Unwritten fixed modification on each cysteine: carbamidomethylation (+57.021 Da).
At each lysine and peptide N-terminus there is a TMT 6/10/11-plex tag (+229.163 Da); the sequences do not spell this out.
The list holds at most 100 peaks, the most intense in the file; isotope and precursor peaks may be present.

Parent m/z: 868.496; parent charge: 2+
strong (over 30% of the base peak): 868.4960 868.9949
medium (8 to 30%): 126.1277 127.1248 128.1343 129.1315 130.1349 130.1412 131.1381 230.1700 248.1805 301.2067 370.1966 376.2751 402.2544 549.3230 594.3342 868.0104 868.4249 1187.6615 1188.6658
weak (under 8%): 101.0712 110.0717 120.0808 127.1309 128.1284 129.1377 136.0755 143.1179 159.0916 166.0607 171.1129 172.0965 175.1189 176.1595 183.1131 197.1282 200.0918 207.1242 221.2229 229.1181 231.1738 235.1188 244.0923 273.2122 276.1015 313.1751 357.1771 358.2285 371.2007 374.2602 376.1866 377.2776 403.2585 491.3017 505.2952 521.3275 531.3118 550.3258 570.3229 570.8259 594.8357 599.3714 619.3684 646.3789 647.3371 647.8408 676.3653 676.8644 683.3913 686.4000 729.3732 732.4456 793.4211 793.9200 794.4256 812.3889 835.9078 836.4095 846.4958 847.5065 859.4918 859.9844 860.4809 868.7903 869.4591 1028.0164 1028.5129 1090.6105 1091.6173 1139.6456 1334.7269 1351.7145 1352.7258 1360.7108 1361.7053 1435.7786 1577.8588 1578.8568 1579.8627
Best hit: ATFPPFNLQDK - high, 99%
Calculated monoisotopic mass: 1734.9711 Da
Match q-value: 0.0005
Residues the ladder does not order: P5-F6, L8-Q9
Fragment matches: 101.07 imm Q, 120.08 imm F, 126.13 reporter ion, 127.12 reporter ion, 127.13 reporter ion, 128.13 reporter ion, 128.13 reporter ion, 129.13 reporter ion, 129.14 reporter ion, 130.13 reporter ion, 130.14 reporter ion, 131.14 reporter ion, 230.17 intact tag, 231.17 intact tag isotope, 244.09 internal QD, 273.21 a1, 301.21 b1, 357.18 internal LQD, 374.26 a2, 376.28 y1, 377.28 y1 isotope, 402.25 b2, 403.26 b2 isotope, 491.30 y2, 521.33 a3, 531.31 b3-H2O, 549.32 b3, 550.33 b3 isotope, 594.33 y8^2+, 594.84 y8^2+ isotope, 646.38 b4, 732.45 y4, 846.50 y5, 847.51 y5 isotope, 859.49 precursor-H2O^2+, 859.98 precursor-NH3^2+, 860.48 precursor-NH3^2+ isotope, 868.50 precursor^2+, 868.99 precursor^2+ isotope, 1090.61 y7, 1091.62 y7 isotope, 1187.66 y8, 1188.67 y8 isotope, 1334.73 y9, 1360.71 b10, 1361.71 b10 isotope, 1435.78 y10

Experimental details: The sample originates from Oceanidesulfovibrio marinus. enzyme=trypsin. Instrument and fragmentation method: Q Exactive Plus, HCD.